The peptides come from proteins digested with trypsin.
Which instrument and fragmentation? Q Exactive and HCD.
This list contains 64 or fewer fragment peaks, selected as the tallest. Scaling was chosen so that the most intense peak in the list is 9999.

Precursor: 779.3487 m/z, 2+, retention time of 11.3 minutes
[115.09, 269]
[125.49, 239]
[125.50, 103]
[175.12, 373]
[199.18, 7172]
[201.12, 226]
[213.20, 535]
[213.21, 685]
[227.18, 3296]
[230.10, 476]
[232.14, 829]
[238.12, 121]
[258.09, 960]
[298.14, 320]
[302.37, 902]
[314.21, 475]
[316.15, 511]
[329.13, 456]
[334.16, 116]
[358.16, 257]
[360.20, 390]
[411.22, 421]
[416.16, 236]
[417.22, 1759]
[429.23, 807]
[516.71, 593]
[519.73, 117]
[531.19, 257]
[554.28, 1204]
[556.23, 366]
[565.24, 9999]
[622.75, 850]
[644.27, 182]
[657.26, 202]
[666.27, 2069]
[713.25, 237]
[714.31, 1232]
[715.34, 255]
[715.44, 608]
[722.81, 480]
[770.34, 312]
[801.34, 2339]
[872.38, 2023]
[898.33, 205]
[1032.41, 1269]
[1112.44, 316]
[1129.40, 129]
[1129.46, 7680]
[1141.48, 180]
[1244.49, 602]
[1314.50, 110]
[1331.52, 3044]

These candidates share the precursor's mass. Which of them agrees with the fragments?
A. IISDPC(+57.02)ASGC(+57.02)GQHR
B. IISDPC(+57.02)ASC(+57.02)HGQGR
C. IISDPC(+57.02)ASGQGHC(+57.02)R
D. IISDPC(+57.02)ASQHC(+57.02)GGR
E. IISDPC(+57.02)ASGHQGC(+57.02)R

B; IISDPC(+57.02)ASC(+57.02)HGQGR. The number of matched b and y ions is 16 for A, 21 for B, 16 for C, 17 for D and 17 for E.

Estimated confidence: 99%
Fragment annotation: 175.12: y1 | 199.18: a2 | 201.12: int IS | 227.18: b2 | 230.10: int PC(+57.02)-CO | 232.14: y2 | 258.09: int PC(+57.02) | 298.14: int ISD-H2O | 314.21: b3 | 316.15: int ISD | 329.13: int PC(+57.02)A | 360.20: y3 | 411.22: b4-H2O | 416.16: int PC(+57.02)AS | 417.22: y4 | 429.23: b4 | 516.71: y9(2+) | 554.28: y5 | 556.23: y10-H2O(2+) | 565.24: y10(2+) | 622.75: y11(2+) | 657.26: y12-H2O(2+) | 666.27: y12(2+) | 713.25: int PC(+57.02)ASC(+57.02)H | 714.31: y6 | 722.81: y13(2+) | 770.34: precursor-H2O(2+) | 801.34: y7 | 872.38: y8 | 1032.41: y9 | 1112.44: y10-NH3 | 1129.46: y10 | 1141.48: b10 | 1244.49: y11 | 1314.50: y12-NH3 | 1331.52: y12